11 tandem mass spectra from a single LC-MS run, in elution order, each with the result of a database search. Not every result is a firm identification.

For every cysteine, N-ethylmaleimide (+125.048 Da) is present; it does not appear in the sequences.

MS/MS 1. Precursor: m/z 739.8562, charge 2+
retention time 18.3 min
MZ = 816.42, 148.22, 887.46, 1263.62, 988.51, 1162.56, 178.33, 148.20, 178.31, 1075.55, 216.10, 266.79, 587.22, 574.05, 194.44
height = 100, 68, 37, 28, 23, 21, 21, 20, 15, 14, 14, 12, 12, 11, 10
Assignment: SQTSSTAPTPSATSR - 90%
Formula: C58H99N19O26
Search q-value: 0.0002
Precursor neutral mass: 1477.698 Da
Explained peaks: 216.10 b2, 816.42 y8, 887.46 y9, 988.51 y10, 1075.55 y11, 1162.56 y12, 1263.62 y13

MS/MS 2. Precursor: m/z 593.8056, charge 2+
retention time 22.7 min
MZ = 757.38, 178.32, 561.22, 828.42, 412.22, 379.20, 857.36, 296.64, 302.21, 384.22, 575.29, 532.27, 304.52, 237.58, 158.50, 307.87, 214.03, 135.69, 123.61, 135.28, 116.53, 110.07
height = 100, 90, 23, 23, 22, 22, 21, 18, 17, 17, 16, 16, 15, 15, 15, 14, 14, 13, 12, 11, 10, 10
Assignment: SASLAPQDAQAK - 90%
Formula: C49H83N15O19
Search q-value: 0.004
Precursor neutral mass: 1185.597 Da
Explained peaks: 379.20 y7^2+, 412.22 b5-18, 532.27 y5, 757.38 y7, 828.42 y8

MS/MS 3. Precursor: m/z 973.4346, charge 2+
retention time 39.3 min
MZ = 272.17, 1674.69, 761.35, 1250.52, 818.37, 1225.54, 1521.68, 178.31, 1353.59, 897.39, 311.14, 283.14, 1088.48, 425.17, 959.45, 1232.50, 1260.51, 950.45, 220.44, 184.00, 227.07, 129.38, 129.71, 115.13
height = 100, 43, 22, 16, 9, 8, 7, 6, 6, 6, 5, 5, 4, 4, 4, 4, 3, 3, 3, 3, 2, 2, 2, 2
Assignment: YFNPAGAHESGEIGEDPR - 90%
Formula: C84H120N24O30
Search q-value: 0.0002
Precursor neutral mass: 1944.855 Da
Explained peaks: 272.17 y2, 283.14 a2, 311.14 b2, 425.17 b3, 761.35 y15^2+, 818.37 y16^2+, 959.45 y9, 1088.48 y10, 1225.54 y11, 1260.51 b12, 1353.59 y13, 1521.68 y15, 1674.69 b16

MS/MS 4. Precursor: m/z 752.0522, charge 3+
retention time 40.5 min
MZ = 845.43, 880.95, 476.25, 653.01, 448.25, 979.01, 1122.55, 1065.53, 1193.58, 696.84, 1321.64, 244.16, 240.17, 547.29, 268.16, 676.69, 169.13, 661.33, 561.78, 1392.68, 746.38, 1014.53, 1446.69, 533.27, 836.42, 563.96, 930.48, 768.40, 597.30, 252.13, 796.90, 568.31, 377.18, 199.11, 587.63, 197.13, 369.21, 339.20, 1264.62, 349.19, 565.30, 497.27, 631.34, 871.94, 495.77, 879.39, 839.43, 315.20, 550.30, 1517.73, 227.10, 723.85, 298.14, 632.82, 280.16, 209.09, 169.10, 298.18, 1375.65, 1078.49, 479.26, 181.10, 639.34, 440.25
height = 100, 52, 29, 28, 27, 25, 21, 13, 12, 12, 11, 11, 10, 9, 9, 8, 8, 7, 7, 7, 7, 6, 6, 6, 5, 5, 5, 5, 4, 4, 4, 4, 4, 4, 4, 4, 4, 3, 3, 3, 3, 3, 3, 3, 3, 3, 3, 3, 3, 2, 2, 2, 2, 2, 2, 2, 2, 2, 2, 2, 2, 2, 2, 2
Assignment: EPAPVAPTVAGAAGPEAHSSAAAPK - 99%
Formula: C98H156N28O33
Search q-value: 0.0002
Precursor neutral mass: 2253.135 Da
Explained peaks: 169.10 internal PA, 169.13 internal PV-28, 197.13 internal PV, 199.11 a2, 209.09 b2-18, 227.10 b2, 244.16 y2, 268.16 internal APV, 298.14 b3, 298.18 y3-17, 315.20 y3, 339.20 internal APVA, 369.21 y4-17, 377.18 b4-18, 440.25 y5-17, 476.25 b5-18, 497.27 internal PTVAGA, 533.27 y11^2+, 547.29 b6-18, 561.78 y12^2+, 565.30 b6, 597.30 y13^2+, 631.34 y7, 632.82 y14^2+, 653.01 y22^3+, 661.33 y15^2+, 676.69 y23^3+, 696.84 y16^2+, 746.38 y17^2+, 768.40 y8, 796.90 y18^2+, 836.42 y19-18^2+, 839.43 y9, 845.43 y19^2+, 871.94 y20-18^2+, 880.95 y20^2+, 930.48 y21^2+, 979.01 y22^2+, 1014.53 y23^2+, 1065.53 y11, 1122.55 y12, 1193.58 y13, 1264.62 y14, 1321.64 y15, 1375.65 y16-17, 1392.68 y16

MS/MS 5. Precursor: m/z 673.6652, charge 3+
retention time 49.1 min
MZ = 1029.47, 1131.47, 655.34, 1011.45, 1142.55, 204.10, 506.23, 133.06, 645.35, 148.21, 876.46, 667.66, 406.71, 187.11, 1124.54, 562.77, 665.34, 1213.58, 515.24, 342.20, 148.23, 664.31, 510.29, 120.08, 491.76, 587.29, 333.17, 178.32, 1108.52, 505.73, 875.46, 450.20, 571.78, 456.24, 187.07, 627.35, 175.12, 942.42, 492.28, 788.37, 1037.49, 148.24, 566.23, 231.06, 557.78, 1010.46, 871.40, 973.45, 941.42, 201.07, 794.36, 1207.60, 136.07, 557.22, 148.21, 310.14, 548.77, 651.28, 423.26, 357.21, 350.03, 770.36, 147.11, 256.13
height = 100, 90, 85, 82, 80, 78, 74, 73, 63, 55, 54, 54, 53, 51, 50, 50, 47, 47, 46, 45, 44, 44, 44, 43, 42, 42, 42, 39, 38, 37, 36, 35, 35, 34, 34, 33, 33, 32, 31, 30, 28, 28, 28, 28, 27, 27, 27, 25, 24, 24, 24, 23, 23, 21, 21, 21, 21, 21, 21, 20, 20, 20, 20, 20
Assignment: LREEHFVATDEMEITAK - 90%
Formula: C87H139N23O30S
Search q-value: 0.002
Precursor neutral mass: 2017.974 Da
Explained peaks: 120.08 imm. F, 147.11 y1, 256.13 b4-17^2+, 333.17 b5^2+, 406.71 b6^2+, 456.24 b7^2+, 491.76 b8^2+, 664.31 b11^2+, 665.34 b5, 667.66 parent-18^3+, 794.36 b13^2+, 1037.49 y9, 1108.52 y10, 1207.60 y11

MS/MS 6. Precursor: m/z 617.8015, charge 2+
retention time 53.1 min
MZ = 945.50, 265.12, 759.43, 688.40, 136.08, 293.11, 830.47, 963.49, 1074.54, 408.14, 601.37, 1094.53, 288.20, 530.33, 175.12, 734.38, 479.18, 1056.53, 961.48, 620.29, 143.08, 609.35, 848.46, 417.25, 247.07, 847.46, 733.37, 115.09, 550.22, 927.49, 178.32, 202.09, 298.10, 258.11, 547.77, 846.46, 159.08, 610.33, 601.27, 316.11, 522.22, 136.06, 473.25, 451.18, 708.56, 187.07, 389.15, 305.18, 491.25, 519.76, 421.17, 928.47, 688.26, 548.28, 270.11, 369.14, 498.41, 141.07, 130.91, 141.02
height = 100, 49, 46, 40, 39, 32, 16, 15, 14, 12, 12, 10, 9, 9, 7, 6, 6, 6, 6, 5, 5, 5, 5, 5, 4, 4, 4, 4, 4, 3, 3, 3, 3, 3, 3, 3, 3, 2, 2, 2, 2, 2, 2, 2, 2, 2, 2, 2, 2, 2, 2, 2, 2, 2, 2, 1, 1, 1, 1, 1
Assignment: AAMDLLEQTDK - 90%
Formula: C51H87N13O20S
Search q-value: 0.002
Precursor neutral mass: 1233.588 Da
Explained peaks: 115.09 a2, 143.08 b2, 389.15 b4, 491.25 y4, 620.29 y5, 733.37 y6, 846.46 y7, 961.48 y8

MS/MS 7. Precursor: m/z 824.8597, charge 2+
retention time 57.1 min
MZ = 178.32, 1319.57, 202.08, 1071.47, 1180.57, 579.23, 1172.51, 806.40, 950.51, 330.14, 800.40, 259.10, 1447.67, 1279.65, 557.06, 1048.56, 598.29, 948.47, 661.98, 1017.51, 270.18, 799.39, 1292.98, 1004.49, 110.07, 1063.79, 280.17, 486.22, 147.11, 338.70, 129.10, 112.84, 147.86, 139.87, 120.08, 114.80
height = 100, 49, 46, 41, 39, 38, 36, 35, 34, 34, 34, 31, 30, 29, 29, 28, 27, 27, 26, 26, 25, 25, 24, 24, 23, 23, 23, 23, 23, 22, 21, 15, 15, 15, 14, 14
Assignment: NSGAFTTEEAAEYMK - 90%
Formula: C70H105N17O27S
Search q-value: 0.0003
Precursor neutral mass: 1647.705 Da
Explained peaks: 120.08 imm. F, 129.10 y1-18, 147.11 y1, 202.08 b2, 259.10 b3, 330.14 b4, 1071.47 y9, 1172.51 y10, 1319.57 y11

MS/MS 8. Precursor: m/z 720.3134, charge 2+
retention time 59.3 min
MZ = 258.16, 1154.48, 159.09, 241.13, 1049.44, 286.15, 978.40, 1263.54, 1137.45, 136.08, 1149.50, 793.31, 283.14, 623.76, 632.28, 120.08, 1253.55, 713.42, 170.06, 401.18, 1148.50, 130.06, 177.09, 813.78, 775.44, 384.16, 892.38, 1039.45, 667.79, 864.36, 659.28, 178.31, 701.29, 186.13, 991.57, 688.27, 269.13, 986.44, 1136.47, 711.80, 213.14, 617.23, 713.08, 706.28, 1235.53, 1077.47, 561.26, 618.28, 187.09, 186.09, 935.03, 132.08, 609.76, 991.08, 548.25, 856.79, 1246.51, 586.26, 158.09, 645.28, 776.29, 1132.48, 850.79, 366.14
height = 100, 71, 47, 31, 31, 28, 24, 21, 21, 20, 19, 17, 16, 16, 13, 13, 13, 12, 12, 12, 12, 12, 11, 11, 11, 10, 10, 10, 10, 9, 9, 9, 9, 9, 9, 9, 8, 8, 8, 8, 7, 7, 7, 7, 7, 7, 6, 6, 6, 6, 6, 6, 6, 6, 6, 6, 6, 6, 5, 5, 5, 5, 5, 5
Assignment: WVDWETGDFER - 40%; or VWDWETGDFER - 30%
These differ by one swap of neighbours.
Precursor neutral mass: 1438.612 Da
Explained peaks (top candidate): 120.08 imm. F, 158.09 y1-17, 159.09 imm. W, 258.16 a2, 286.15 b2, 401.18 b3, 548.25 y4-18, 618.28 y10-18^2+, 711.80 parent-17^2+, 1039.45 y8, 1136.47 b9, 1137.45 y9-17, 1154.48 y9, 1235.53 y10-18, 1253.55 y10

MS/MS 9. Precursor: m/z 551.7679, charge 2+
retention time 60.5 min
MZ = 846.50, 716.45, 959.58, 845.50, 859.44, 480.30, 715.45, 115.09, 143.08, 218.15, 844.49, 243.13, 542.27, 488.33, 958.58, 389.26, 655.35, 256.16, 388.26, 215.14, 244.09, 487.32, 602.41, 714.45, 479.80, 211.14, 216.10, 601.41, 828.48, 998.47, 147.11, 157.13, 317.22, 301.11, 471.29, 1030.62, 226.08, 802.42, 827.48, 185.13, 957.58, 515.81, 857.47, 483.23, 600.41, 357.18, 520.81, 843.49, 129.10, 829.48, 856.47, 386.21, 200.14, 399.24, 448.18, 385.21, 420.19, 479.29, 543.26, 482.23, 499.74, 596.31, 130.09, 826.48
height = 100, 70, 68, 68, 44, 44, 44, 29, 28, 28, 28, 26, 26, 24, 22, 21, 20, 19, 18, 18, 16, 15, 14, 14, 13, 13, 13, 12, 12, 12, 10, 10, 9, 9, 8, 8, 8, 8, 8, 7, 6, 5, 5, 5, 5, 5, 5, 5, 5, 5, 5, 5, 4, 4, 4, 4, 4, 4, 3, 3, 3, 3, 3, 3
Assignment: NEGFIGFYR - 85%
Formula: C52H71N13O14
Precursor neutral mass: 1101.521 Da
Explained peaks: 216.10 a2, 226.08 b2-18, 244.09 b2, 301.11 b3, 420.19 a4, 448.18 b4, 542.27 y4, 655.35 y5, 802.42 y6, 859.44 y7

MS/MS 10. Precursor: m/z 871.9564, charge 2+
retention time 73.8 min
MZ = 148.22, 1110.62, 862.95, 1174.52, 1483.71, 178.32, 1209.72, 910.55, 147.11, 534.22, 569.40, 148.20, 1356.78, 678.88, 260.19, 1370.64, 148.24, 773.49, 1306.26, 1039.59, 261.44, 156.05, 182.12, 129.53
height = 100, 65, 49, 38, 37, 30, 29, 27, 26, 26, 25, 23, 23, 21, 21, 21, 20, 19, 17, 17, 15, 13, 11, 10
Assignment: EADAFVAEHGFPVIIK - 99%
Formula: C82H123N19O23
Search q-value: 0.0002
Precursor neutral mass: 1741.898 Da
Explained peaks: 147.11 y1, 260.19 y2, 534.22 b5, 569.40 y5, 678.88 y12^2+, 773.49 y7, 862.95 parent-18^2+, 910.55 y8, 1039.59 y9, 1110.62 y10, 1174.52 b11, 1209.72 y11, 1356.78 y12, 1370.64 b13, 1483.71 b14

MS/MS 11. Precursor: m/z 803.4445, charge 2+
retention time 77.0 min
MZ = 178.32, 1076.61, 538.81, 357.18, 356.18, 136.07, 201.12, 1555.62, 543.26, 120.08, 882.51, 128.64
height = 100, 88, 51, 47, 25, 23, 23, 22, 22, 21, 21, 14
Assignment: SLLDTPPPLAEPLSR - 60%
Precursor neutral mass: 1604.874 Da
Explained peaks: 201.12 b2, 538.81 y10^2+, 882.51 y8, 1076.61 y10

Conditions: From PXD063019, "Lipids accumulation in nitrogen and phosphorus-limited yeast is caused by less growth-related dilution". The study's record names Yarrowia lipolytica and Rhodotorula toruloides. Experimental condition: strain: IFO0880; material: cells; method: label-free data-dependent acquisition, Orbitrap Fusion Lumos. Proteins were cut into peptides with trypsin. Fragmentation was carried out by HCD.